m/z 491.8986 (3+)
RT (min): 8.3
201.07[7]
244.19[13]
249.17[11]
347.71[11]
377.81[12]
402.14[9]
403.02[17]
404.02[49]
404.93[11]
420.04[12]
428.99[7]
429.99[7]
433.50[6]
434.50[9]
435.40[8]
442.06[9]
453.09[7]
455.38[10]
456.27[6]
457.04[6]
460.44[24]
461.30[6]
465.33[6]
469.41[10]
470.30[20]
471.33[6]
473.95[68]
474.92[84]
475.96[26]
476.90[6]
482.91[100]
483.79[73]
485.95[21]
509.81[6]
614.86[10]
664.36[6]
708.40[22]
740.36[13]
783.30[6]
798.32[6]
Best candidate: no peptide assigned

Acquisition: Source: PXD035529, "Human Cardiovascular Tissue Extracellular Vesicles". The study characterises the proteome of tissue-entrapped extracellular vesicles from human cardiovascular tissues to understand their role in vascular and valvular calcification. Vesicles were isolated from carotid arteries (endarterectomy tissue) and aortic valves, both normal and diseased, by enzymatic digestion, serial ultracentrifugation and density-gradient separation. The sample: organism: Homo sapiens; material: carotid artery tissue extracellular vesicles. Digestion enzyme: trypsin. Which instrument and fragmentation? Orbitrap Fusion Lumos and CID. MS2 resolution: low (0.5 m/z tolerance).